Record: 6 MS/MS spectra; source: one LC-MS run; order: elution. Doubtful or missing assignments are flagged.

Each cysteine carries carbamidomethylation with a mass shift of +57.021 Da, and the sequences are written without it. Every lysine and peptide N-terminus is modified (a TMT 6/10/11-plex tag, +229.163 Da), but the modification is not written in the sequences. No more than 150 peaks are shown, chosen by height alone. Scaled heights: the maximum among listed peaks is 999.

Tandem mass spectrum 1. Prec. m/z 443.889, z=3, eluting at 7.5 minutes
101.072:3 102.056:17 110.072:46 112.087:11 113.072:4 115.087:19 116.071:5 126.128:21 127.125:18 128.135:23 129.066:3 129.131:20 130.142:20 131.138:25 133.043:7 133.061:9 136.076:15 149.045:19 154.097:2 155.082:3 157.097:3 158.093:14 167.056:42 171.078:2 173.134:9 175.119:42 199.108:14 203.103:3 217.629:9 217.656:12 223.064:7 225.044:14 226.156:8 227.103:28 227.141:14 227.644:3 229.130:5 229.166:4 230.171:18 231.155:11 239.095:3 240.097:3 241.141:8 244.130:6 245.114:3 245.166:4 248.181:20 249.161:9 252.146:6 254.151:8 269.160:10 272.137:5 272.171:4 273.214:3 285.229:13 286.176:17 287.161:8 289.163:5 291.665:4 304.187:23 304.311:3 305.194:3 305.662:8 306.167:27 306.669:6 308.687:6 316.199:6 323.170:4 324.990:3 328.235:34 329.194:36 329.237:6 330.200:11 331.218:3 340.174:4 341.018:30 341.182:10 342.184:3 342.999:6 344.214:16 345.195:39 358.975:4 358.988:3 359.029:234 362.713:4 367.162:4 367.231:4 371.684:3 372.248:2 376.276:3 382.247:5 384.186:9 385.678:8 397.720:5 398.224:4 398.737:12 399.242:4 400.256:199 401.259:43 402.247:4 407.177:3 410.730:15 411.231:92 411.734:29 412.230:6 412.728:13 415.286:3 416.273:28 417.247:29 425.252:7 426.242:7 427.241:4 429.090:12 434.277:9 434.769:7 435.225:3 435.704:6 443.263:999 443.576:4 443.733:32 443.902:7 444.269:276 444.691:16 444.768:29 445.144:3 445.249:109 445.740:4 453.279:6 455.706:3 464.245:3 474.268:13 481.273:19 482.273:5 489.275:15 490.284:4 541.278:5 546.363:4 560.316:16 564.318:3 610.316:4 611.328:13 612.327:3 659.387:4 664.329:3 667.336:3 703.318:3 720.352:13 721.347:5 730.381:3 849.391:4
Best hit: NHECASINR (90%)
Explained peaks:
* 102.056 = imm E
* 110.072 = imm H
* 112.087 = imm R-NH3
* 126.128 = reporter ion
* 127.125 = reporter ion
* 128.135 = reporter ion
* 129.131 = reporter ion
* 130.142 = reporter ion
* 131.138 = reporter ion
* 133.043 = imm C(cam)
* 158.093 = y(1)-NH3
* 175.119 = y(1)
* 230.171 = whole tag
* 241.141 = b(2)++
* 272.137 = y(2)-NH3
* 289.163 = y(2)
* 305.662 = b(3)++
* 344.214 = b(1)
* 385.678 = b(4)++
* 402.247 = y(3)
* 453.279 = a(2)
* 455.706 = b(6)-H2O++
* 464.245 = b(2)-NH3
* 481.273 = b(2)
* 482.273 = b(2) isotope
* 489.275 = y(4)
* 560.316 = y(5)
* 610.316 = b(3)
* 703.318 = y(6)-NH3
* 720.352 = y(6)
* 849.391 = y(7)

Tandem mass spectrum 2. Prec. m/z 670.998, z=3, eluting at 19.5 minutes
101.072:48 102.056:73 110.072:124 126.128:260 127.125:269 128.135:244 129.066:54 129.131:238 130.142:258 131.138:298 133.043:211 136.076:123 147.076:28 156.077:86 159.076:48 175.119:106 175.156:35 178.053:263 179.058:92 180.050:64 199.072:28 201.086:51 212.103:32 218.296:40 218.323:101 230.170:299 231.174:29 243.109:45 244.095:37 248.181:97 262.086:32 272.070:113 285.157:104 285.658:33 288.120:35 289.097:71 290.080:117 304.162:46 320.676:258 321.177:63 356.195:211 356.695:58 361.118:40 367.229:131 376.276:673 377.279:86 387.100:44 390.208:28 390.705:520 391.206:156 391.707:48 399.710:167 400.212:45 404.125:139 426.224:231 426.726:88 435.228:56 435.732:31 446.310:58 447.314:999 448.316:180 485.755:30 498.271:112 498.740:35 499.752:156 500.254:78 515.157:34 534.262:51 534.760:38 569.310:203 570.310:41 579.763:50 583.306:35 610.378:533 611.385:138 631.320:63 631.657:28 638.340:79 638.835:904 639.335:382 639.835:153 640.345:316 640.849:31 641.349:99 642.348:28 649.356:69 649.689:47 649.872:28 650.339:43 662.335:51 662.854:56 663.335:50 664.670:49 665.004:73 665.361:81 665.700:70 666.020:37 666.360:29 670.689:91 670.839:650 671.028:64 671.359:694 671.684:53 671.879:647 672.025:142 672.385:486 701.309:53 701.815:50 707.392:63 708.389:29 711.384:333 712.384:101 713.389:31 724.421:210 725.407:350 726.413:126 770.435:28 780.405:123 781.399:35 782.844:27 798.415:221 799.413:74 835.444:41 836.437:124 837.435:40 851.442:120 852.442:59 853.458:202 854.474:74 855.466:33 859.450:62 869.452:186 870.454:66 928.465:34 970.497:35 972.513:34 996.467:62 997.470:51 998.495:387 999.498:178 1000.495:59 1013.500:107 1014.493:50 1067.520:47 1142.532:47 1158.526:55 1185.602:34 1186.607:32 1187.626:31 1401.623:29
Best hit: HMAAASAECQN(+0.98)YAK (85%) / HMAAASAECQ(+0.98)NYAK (15%)
Explained peaks for the leading candidate:
* 101.072 = imm Q
* 102.056 = imm E
* 110.072 = imm H
* 126.128 = reporter ion
* 127.125 = reporter ion
* 128.135 = reporter ion
* 129.131 = reporter ion
* 130.142 = reporter ion
* 131.138 = reporter ion
* 133.043 = imm C(cam)
* 136.076 = imm Y
* 159.076 = internal-AS
* 201.086 = internal-AE
* 230.170 = whole tag
* 231.174 = whole tag isotope
* 244.095 = internal-QN(+0.98)
* 262.086 = internal-EC-CO
* 272.070 = internal-EC-H2O
* 285.157 = b(3)++
* 285.658 = b(3)++ isotope
* 288.120 = internal-SAE
* 289.097 = internal-CQ
* 290.080 = internal-EC
* 320.676 = b(4)++
* 321.177 = b(4)++ isotope
* 356.195 = b(5)++
* 356.695 = b(5)++ isotope
* 361.118 = internal-AEC
* 367.229 = b(1)
* 376.276 = y(1)
* 377.279 = y(1) isotope
* 390.705 = b(6)-H2O++
* 391.206 = b(6)-H2O++ isotope
* 391.707 = b(6)-H2O++ 2nd isotope
* 399.710 = b(6)++
* 400.212 = b(6)++ isotope
* 404.125 = internal-CQN(+0.98)
* 426.224 = b(7)-H2O++
* 426.726 = b(7)-H2O++ isotope
* 435.228 = b(7)++
* 435.732 = b(7)++ isotope
* 447.314 = y(2)
* 448.316 = y(2) isotope
* 498.271 = b(2)
* 498.740 = y(6)-NH3++
* 499.752 = b(8)++
* 500.254 = b(8)++ isotope
* 569.310 = b(3)
* 570.310 = b(3) isotope
* 579.763 = b(9)++
* 610.378 = y(3)
* 611.385 = y(3) isotope
* 701.309 = b(11)++
* 701.815 = b(11)++ isotope
* 707.392 = y(4)-H2O
* 708.389 = y(4)-H2O isotope
* 711.384 = b(5)
* 712.384 = b(5) isotope
* 713.389 = b(5) 2nd isotope
* 725.407 = y(4)
* 726.413 = y(4) isotope
* 780.405 = b(6)-H2O
* 782.844 = b(12)++
* 798.415 = b(6)
* 799.413 = b(6) isotope
* 836.437 = y(5)-NH3
* 837.435 = y(5)-NH3 isotope
* 851.442 = b(7)-H2O
* 852.442 = b(7)-H2O isotope
* 853.458 = y(5)
* 869.452 = b(7)
* 870.454 = b(7) isotope
* 970.497 = a(8)
* 996.467 = y(6)-NH3
* 997.470 = y(6)-NH3 isotope
* 998.495 = b(8)
* 999.498 = b(8) isotope
* 1000.495 = b(8) 2nd isotope
* 1013.500 = y(6)
* 1142.532 = y(7)
* 1158.526 = b(9)
* 1401.623 = b(11)

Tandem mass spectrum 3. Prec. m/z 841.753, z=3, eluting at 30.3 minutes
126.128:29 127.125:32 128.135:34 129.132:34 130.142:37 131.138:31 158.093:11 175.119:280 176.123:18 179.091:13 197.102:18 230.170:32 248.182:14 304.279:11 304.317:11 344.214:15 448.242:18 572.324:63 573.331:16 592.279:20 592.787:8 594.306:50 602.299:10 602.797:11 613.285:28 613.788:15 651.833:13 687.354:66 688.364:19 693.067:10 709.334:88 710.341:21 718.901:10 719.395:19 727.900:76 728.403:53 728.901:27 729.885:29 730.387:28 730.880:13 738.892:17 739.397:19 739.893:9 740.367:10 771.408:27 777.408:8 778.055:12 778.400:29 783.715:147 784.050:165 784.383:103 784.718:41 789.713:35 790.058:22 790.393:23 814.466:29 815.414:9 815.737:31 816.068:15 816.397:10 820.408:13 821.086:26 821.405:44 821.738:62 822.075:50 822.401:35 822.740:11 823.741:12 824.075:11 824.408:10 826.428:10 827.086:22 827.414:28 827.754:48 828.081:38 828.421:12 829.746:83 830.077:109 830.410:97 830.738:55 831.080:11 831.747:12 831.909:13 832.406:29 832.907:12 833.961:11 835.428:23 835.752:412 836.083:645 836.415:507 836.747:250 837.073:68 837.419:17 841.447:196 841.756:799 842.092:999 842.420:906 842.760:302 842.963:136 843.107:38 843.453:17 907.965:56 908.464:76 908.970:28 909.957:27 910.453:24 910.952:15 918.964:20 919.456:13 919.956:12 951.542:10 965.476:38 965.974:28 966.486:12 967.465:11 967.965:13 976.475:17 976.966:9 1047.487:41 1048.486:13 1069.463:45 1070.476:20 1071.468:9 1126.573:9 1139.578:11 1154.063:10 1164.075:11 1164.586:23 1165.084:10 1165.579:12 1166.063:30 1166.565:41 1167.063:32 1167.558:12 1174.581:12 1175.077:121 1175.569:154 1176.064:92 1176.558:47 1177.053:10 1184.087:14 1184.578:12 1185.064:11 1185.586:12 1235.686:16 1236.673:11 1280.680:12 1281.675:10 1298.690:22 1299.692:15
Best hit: NIDDGTSDRPYSHALVAGIDR, carrying a sodium ion in place of a proton (+21.982 Da) at an undetermined site (40%)
Explained peaks:
* 126.128 = reporter ion
* 127.125 = reporter ion
* 128.135 = reporter ion
* 129.132 = reporter ion
* 130.142 = reporter ion
* 131.138 = reporter ion
* 158.093 = y(1)-NH3
* 175.119 = y(1)
* 176.123 = y(1) isotope
* 230.170 = whole tag
* 344.214 = b(1)
* 594.306 = b(3)
* 613.285 = b(9)++
* 613.788 = b(9)++ isotope
* 709.334 = b(4)
* 710.341 = b(4) isotope
* 718.901 = y(13)-H2O++
* 719.395 = y(13)-NH3++
* 727.900 = y(13)++
* 728.403 = y(13)++ isotope
* 728.901 = y(13)++ 2nd isotope
* 820.408 = y(15)-NH3++
* 835.752 = precursor-H2O+++
* 836.083 = precursor-H2O+++ isotope
* 836.415 = precursor-H2O+++ 2nd isotope
* 836.747 = precursor-H2O+++ 3rd isotope
* 841.756 = precursor+++
* 842.092 = precursor+++ isotope
* 842.420 = precursor+++ 2nd isotope
* 842.760 = precursor+++ 3rd isotope
* 907.965 = y(17)++
* 908.464 = y(17)++ isotope
* 908.970 = y(17)++ 2nd isotope
* 951.542 = y(9)
* 965.476 = y(18)++
* 965.974 = y(18)++ isotope
* 1069.463 = b(8)
* 1166.063 = b(20)-H2O++
* 1166.565 = b(20)-H2O++ isotope
* 1167.063 = b(20)-H2O++ 2nd isotope
* 1167.558 = b(20)-H2O++ 3rd isotope
* 1175.077 = b(20)++
* 1175.569 = b(20)++ isotope
* 1176.064 = b(20)++ 2nd isotope
* 1176.558 = b(20)++ 3rd isotope
* 1280.680 = y(12)-H2O
* 1281.675 = y(12)-H2O isotope
* 1298.690 = y(12)
* 1299.692 = y(12) isotope

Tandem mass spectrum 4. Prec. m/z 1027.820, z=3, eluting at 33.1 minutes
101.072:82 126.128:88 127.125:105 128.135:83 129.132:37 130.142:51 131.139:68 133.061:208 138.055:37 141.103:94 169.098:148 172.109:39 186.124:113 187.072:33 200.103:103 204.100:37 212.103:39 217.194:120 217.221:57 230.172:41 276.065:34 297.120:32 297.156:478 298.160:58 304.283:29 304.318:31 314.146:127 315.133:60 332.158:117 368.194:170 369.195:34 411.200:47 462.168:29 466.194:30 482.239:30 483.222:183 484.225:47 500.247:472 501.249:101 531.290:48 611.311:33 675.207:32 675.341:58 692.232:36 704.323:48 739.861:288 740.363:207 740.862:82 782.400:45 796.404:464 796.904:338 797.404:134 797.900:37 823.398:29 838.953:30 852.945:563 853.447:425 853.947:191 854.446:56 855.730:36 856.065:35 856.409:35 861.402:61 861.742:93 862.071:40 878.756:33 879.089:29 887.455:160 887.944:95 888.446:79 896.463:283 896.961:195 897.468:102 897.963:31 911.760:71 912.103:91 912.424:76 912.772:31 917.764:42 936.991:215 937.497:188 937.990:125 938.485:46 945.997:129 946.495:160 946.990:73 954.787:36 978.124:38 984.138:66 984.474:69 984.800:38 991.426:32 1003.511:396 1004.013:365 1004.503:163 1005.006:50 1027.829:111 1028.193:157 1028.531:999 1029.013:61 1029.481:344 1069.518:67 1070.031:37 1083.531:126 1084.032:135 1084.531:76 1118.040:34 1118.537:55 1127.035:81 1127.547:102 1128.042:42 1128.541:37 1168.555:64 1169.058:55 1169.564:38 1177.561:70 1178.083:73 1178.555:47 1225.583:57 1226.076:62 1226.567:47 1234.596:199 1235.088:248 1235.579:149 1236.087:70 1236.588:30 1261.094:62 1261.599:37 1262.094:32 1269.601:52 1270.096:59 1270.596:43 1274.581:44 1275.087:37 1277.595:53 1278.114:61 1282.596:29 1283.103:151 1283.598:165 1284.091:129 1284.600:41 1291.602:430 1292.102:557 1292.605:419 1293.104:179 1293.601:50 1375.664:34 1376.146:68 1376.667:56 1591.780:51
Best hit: GQCEKCQEILSVDCSTNNPAQAN (99%)
Explained peaks:
* 101.072 = imm Q
* 126.128 = reporter ion
* 127.125 = reporter ion
* 128.135 = reporter ion
* 129.132 = reporter ion
* 130.142 = reporter ion
* 131.139 = reporter ion
* 133.061 = y(1)
* 141.103 = internal-PA-CO
* 169.098 = internal-PA
* 172.109 = internal-AQ-CO
* 187.072 = y(2)-NH3
* 200.103 = internal-AQ
* 204.100 = y(2)
* 212.103 = internal-NP
* 230.172 = whole tag
* 276.065 = internal-DC
* 297.156 = internal-PAQ
* 298.160 = internal-PAQ isotope
* 314.146 = y(3)-H2O
* 315.133 = y(3)-NH3
* 332.158 = y(3)
* 368.194 = internal-PAQA
* 369.195 = internal-PAQA isotope
* 411.200 = internal-NPAQ
* 462.168 = internal-SVDC
* 483.222 = y(5)-NH3
* 484.225 = y(5)-NH3 isotope
* 500.247 = y(5)
* 501.249 = y(5) isotope
* 531.290 = b(5)++
* 611.311 = b(6)++
* 675.341 = b(7)++
* 704.323 = b(4)
* 739.861 = b(8)++
* 740.363 = b(8)++ isotope
* 740.862 = b(8)++ 2nd isotope
* 796.404 = b(9)++
* 796.904 = b(9)++ isotope
* 797.404 = b(9)++ 2nd isotope
* 797.900 = b(9)++ 3rd isotope
* 852.945 = b(10)++
* 853.447 = b(10)++ isotope
* 853.947 = b(10)++ 2nd isotope
* 854.446 = b(10)++ 3rd isotope
* 887.455 = b(11)-H2O++
* 887.944 = b(11)-NH3++
* 888.446 = b(11)-NH3++ isotope
* 896.463 = b(11)++
* 896.961 = b(11)++ isotope
* 897.468 = b(11)++ 2nd isotope
* 897.963 = b(11)++ 3rd isotope
* 936.991 = b(12)-H2O++
* 937.497 = b(12)-H2O++ isotope
* 945.997 = b(12)++
* 946.495 = b(12)++ isotope
* 946.990 = b(12)++ 2nd isotope
* 1003.511 = b(13)++
* 1004.013 = b(13)++ isotope
* 1083.531 = b(14)++
* 1084.032 = b(14)++ isotope
* 1084.531 = b(14)++ 2nd isotope
* 1118.040 = b(15)-H2O++
* 1118.537 = b(15)-NH3++
* 1127.035 = b(15)++
* 1127.547 = b(15)++ isotope
* 1128.042 = b(15)++ 2nd isotope
* 1128.541 = b(15)++ 3rd isotope
* 1168.555 = b(16)-H2O++
* 1169.058 = b(16)-H2O++ isotope
* 1169.564 = b(16)-H2O++ 2nd isotope
* 1177.561 = b(16)++
* 1225.583 = b(17)-H2O++
* 1226.076 = b(17)-H2O++ isotope
* 1226.567 = b(17)-H2O++ 2nd isotope
* 1234.596 = b(17)++
* 1235.088 = b(17)++ isotope
* 1235.579 = b(17)++ 2nd isotope
* 1236.087 = b(17)++ 3rd isotope
* 1282.596 = b(18)-H2O++
* 1283.103 = b(18)-NH3++
* 1283.598 = b(18)-NH3++ isotope
* 1284.091 = b(18)-NH3++ 2nd isotope
* 1284.600 = b(18)-NH3++ 3rd isotope
* 1291.602 = b(18)++
* 1292.102 = b(18)++ isotope
* 1292.605 = b(18)++ 2nd isotope
* 1293.104 = b(18)++ 3rd isotope
* 1375.664 = b(20)++
* 1591.780 = b(9)

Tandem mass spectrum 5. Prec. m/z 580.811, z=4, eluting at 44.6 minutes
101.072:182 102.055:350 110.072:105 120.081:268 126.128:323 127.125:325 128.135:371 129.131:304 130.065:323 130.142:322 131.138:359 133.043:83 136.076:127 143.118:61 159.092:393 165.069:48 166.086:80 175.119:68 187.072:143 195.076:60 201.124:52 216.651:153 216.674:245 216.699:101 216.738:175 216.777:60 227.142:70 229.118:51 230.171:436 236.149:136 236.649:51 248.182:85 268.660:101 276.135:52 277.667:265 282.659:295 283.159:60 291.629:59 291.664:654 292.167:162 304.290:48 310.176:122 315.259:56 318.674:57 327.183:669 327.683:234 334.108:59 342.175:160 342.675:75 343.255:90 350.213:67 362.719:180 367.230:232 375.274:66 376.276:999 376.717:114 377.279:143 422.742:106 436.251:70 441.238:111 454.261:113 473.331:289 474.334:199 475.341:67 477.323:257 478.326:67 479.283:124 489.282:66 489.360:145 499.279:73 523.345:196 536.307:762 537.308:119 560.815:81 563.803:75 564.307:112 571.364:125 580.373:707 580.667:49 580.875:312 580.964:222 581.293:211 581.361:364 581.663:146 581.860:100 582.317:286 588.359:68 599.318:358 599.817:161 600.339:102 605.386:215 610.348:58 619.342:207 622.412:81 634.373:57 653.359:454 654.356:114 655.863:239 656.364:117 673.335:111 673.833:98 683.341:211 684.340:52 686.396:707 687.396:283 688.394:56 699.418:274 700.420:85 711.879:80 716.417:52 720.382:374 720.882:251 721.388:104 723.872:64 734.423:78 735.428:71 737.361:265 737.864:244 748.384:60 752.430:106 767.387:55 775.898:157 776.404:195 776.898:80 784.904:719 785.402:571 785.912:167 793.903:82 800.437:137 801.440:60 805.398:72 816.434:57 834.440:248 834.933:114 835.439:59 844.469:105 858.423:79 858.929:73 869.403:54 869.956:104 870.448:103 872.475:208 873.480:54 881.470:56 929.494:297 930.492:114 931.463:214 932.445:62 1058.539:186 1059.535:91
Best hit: HSQAVEELAEQLEQTK with a sodium ion in place of a proton (+21.982 Da); the site is not settled (90%)
Explained peaks:
* 101.072 = imm Q
* 102.055 = imm E
* 110.072 = imm H
* 126.128 = reporter ion
* 127.125 = reporter ion
* 128.135 = reporter ion
* 129.131 = reporter ion
* 130.142 = reporter ion
* 131.138 = reporter ion
* 201.124 = internal-VE-CO
* 229.118 = internal-VE
* 230.171 = whole tag
* 282.659 = b(3)-H2O++
* 283.159 = b(3)-H2O++ isotope
* 291.664 = b(3)++
* 292.167 = b(3)++ isotope
* 327.183 = b(4)++
* 327.683 = b(4)++ isotope
* 367.230 = b(1)
* 376.276 = y(1)
* 376.717 = b(5)++
* 377.279 = y(1) isotope
* 436.251 = b(2)-H2O
* 441.238 = b(6)++
* 454.261 = b(2)
* 477.323 = y(2)
* 478.326 = y(2) isotope
* 479.283 = y(6)-H2O++
* 563.803 = y(7)++
* 564.307 = b(3)-H2O
* 588.359 = y(3)-NH3
* 599.318 = y(8)++
* 599.817 = y(8)++ isotope
* 605.386 = y(3)
* 653.359 = b(4)
* 655.863 = y(9)++
* 656.364 = y(9)++ isotope
* 673.335 = b(10)++
* 673.833 = b(10)++ isotope
* 716.417 = y(4)-H2O
* 720.382 = y(10)++
* 720.882 = y(10)++ isotope
* 721.388 = y(10)++ 2nd isotope
* 734.423 = y(4)
* 735.428 = y(4) isotope
* 737.361 = b(11)++
* 737.864 = b(11)++ isotope
* 752.430 = b(5)
* 775.898 = y(11)-H2O++
* 776.404 = y(11)-H2O++ isotope
* 784.904 = y(11)++
* 785.402 = y(11)++ isotope
* 793.903 = b(12)++
* 834.440 = y(12)++
* 858.423 = b(13)++
* 858.929 = b(13)++ isotope
* 869.956 = y(13)++
* 881.470 = b(6)

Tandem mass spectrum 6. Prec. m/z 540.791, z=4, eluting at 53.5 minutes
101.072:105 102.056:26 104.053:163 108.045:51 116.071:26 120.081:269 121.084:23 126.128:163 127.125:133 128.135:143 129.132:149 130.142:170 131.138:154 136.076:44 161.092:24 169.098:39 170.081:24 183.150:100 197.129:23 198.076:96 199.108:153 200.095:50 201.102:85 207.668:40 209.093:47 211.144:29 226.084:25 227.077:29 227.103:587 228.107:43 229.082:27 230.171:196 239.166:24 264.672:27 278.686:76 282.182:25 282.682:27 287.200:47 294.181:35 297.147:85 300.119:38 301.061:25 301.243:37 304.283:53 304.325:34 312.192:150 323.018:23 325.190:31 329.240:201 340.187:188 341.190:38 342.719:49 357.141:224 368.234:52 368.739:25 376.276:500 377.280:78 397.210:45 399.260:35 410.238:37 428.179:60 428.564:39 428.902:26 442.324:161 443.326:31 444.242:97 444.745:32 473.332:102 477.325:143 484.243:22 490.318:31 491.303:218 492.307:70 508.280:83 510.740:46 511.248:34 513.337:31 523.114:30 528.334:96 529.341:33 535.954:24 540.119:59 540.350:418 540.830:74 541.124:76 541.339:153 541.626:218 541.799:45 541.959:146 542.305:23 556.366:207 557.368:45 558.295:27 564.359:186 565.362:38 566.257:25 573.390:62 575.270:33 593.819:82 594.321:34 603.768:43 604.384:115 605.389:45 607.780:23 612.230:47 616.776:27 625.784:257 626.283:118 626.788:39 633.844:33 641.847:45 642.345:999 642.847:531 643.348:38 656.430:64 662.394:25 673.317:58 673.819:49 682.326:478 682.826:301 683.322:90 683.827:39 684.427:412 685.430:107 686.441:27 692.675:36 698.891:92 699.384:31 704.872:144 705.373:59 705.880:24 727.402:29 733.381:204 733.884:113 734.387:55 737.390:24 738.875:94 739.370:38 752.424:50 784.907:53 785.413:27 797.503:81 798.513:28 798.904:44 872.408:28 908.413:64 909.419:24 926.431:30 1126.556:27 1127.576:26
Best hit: VINQILTEMDGMSTK and a sodium ion in place of a proton (+21.982 Da), position not fixed by the fragments (90%)
Explained peaks:
* 101.072 = imm Q
* 102.056 = imm E
* 104.053 = imm M
* 126.128 = reporter ion
* 127.125 = reporter ion
* 128.135 = reporter ion
* 129.132 = reporter ion
* 130.142 = reporter ion
* 131.138 = reporter ion
* 230.171 = whole tag
* 239.166 = y(2)++
* 282.682 = y(3)++
* 301.243 = a(1)
* 329.240 = b(1)
* 376.276 = y(1)
* 377.280 = y(1) isotope
* 442.324 = b(2)
* 443.326 = b(2) isotope
* 477.325 = y(2)
* 510.740 = y(7)++
* 556.366 = b(3)
* 557.368 = b(3) isotope
* 564.359 = y(3)
* 565.362 = y(3) isotope
* 566.257 = y(8)-H2O++
* 616.776 = y(9)-H2O++
* 625.784 = y(9)++
* 626.283 = y(9)++ isotope
* 626.788 = y(9)++ 2nd isotope
* 656.430 = a(4)
* 673.317 = y(10)-H2O++
* 673.819 = y(10)-H2O++ isotope
* 682.326 = y(10)++
* 682.826 = y(10)++ isotope
* 683.322 = y(10)++ 2nd isotope
* 683.827 = y(10)++ 3rd isotope
* 684.427 = b(4)
* 685.430 = b(4) isotope
* 738.875 = y(11)++
* 752.424 = y(5)
* 797.503 = b(5)
* 798.513 = b(5) isotope
* 872.408 = y(6)-NH3

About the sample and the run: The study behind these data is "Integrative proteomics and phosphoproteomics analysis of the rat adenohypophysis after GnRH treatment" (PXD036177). organism=Rattus norvegicus. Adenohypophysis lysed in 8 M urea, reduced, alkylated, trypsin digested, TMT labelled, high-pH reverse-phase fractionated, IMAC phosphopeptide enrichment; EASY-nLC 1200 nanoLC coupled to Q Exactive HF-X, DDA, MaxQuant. Recorded for this sample: material: adenohypophysis; multiplexed conditions: negative control and GnRH (gonadorelin) treated. The proteins underwent trypsin digestion. The experiment used HCD for fragmentation.